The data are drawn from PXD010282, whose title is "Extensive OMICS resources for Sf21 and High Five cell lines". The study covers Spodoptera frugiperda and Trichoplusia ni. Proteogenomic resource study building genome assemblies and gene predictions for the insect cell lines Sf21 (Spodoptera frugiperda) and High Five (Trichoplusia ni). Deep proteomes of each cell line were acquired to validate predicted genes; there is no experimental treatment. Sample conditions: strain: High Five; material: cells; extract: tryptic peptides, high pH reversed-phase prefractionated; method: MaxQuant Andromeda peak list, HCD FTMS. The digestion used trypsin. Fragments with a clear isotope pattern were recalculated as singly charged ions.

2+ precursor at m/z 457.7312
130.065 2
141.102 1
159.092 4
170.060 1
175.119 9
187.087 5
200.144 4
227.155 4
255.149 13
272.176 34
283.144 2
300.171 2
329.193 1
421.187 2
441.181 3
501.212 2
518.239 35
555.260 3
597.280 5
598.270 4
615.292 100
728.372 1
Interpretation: WIPPMDR, 99%
Mods: none
Chemical formula: C42H63N11O10S
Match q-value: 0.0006
Observed mass: 913.448 Da
Order not fixed by the main ion series: M5-D6
Peak assignments: 175.119: y1; 421.187: y3; 518.239: y4; 615.292: y5; 728.372: y6; 300.171: b2; 501.212: y4-17; 597.280: y5-18; 598.270: y5-17; 272.176: a2; 441.181: int. PPMD; 159.092: immonium W